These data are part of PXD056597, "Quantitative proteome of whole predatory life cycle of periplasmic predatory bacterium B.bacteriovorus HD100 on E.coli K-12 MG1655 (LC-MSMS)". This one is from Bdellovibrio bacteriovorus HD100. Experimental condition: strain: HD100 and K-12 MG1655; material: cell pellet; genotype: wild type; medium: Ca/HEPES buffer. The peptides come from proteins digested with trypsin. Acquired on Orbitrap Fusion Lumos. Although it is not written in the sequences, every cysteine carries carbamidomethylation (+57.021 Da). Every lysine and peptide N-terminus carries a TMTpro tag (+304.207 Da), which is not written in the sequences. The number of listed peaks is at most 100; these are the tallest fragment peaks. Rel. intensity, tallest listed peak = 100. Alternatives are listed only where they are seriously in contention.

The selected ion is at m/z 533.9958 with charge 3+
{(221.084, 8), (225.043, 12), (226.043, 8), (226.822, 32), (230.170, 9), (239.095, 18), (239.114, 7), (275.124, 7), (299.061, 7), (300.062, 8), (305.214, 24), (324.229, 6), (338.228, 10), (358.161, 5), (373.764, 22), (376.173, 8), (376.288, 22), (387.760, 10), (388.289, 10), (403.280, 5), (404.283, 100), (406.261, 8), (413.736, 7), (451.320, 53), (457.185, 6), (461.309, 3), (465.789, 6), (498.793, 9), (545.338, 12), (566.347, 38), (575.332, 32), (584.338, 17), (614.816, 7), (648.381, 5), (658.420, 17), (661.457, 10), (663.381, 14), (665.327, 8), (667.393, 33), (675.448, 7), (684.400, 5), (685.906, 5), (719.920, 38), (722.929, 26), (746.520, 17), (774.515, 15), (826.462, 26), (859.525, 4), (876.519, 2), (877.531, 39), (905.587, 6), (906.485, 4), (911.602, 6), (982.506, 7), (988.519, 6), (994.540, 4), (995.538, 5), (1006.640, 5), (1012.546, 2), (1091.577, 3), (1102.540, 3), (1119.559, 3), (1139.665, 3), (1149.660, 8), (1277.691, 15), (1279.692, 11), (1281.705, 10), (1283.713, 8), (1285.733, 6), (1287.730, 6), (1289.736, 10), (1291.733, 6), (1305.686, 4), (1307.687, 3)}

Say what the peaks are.
y1 +K = 451.32 | y2 +D = 566.35 | y4 +PY = 826.46 | y4(2+) = 413.74 | y7 +TLV = 1139.67 | b3 +RTL = 675.45 | b3(2+) = 338.23 | b4 +V = 774.52 | b4(2+) = 387.76 | b7 +PYD = 1149.66 | b7(2+) = 575.33 | b2-17 = 545.34 | b3-17 = 658.42 | a4 = 746.52 | cleaved tag = 305.21

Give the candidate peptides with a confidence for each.
RTLVPYDK (prob. 0.95)
Further peaks fit a co-eluting peptide: VMQSMTHHPLTDK, charge 4, m/z 534.04; its peaks: b3 = 663.38 | y3 = 667.39 | y5 = 877.53 | b6 = 982.51 | b7 = 1119.56